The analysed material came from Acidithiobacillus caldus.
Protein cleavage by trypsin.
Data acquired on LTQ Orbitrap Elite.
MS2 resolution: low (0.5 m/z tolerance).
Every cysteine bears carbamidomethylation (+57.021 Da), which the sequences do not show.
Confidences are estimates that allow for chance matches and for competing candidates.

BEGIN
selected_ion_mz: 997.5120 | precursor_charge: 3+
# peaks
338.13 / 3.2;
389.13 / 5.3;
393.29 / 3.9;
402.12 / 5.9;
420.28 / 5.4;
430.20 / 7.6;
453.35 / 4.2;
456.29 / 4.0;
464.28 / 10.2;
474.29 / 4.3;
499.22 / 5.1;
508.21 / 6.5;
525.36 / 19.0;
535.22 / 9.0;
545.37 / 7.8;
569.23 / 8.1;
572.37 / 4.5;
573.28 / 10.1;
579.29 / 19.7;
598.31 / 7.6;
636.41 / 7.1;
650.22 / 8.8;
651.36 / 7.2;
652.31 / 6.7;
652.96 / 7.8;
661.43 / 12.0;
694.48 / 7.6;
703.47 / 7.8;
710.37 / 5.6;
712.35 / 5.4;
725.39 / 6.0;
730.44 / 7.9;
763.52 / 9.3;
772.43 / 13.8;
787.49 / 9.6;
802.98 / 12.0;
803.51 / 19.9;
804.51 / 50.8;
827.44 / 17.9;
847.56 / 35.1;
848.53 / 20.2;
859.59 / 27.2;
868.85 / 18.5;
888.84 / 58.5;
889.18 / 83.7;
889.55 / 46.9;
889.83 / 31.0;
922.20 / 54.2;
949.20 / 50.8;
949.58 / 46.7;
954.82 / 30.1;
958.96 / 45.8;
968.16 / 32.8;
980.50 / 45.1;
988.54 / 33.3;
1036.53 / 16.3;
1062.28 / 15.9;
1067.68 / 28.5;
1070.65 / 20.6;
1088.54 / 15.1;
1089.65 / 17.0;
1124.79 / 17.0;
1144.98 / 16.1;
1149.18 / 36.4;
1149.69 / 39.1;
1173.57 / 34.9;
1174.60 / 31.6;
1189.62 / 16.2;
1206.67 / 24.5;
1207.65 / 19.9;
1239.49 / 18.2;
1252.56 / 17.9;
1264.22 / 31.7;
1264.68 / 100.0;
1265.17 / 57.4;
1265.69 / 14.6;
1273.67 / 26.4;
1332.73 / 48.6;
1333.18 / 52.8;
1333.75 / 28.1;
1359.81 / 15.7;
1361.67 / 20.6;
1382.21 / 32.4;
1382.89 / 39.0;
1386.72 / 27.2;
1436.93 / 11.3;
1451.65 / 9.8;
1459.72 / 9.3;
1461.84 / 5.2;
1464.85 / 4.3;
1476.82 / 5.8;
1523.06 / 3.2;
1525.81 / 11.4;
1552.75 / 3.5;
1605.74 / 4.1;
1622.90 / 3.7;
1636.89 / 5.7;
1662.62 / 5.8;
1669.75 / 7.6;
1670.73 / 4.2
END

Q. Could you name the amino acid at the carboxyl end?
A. The residue is lysine (K).

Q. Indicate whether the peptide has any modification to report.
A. Nope.

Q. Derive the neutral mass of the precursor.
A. 2989.514 Da. Working: subtract the proton mass 1.00728 from the m/z, then multiply by 3.

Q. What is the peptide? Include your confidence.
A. {"VQVHDDYSTVELPADLDRGILEHLQK": "99%"}

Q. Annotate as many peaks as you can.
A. b4 = 464.28 | y4-17 = 508.21 | y4 = 525.36 | b5 = 579.29 | y5-18 = 636.41 | y11^2 = 661.43 | y19^3 = 712.35 | y14^2 = 802.98 | y15^2 = 859.59 | y23^3 = 889.18 | y24^3 = 922.20 | b17^2 = 949.58 | y19^2 = 1067.68 | y20^2 = 1149.18 | y21^2 = 1206.67 | y22^2 = 1264.22 | b11 = 1273.67 | y23^2 = 1332.73 | y24^2 = 1382.21 | b12 = 1386.72 | y12 = 1436.93 | b15 = 1669.75 | b15 isotope = 1670.73

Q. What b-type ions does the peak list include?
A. b4, b5, b11, b12, b15 and b17.

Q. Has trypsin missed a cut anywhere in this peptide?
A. 1 altogether: after R18.